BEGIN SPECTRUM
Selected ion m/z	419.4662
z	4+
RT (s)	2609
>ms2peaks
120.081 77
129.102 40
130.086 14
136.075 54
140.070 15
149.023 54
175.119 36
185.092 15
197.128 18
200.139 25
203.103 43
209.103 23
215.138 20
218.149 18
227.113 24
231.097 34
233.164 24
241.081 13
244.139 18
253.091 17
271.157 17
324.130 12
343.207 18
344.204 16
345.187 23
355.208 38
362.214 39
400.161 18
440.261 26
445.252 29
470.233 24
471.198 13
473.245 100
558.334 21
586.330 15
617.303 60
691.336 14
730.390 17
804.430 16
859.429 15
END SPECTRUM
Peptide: SRTQLTEEIFDHAK, 99%
Chemical formula: C72H115N21O25
Monoisotopic mass: 1673.8373 Da
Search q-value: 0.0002
Order not fixed by the main ion series: S1-R2, T6-E7, A13-K14
Peak assignments:
m/z 120.08: Imm-F
m/z 129.10: y1-H2O
m/z 130.09: y1-NH3
m/z 200.14: y2-H2O
m/z 218.15: y2
m/z 227.11: b2-NH3
m/z 244.14: b2
m/z 324.13: internal DHA
m/z 345.19: b3
m/z 355.21: y3
m/z 400.16: internal FDH
m/z 445.25: a4
m/z 470.23: y4
m/z 471.20: internal FDHA
m/z 473.25: b4
m/z 558.33: a5
m/z 586.33: b5
m/z 617.30: y5
m/z 730.39: y6
m/z 859.43: y7

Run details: The protein sample was treated with trypsin for digestion. Recorded with HCD fragmentation (instrument: Q Exactive).